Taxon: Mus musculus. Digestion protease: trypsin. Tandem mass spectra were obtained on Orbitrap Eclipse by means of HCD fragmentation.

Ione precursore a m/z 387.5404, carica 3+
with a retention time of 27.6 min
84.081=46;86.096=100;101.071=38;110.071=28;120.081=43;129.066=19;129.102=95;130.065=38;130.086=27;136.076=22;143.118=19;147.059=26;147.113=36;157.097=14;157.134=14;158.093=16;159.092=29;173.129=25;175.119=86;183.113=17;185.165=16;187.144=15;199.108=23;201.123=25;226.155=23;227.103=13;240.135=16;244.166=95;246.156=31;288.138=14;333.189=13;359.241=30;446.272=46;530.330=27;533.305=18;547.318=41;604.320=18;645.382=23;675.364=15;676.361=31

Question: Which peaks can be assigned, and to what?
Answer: 175.12: y_1 +R; 246.16: y_2 +A; 359.24: y_3 +L; 446.27: y_4 +S; 533.31: y_5 +S; 157.10: b_3++ +SPK; 158.09: y_1-NH3; 84.08: imm(K-NH3); 86.10: imm(L/I); 159.09: imm(W)

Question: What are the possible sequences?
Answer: SPKEWSSLAR
Probability: 0.99

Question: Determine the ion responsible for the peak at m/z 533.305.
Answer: The m/z 533.305 peak is y_5, meaning the last 5 residues (SSLAR), charge 1+.

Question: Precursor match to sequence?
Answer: Calculated m/z 387.5401 implies an error of +0.7 ppm.

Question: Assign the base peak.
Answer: The identity of the m/z 86.096 peak is imm(L/I): the immonium ion of leucine or isoleucine.

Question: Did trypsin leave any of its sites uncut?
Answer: The chain stayed uncut after K3, which makes 1.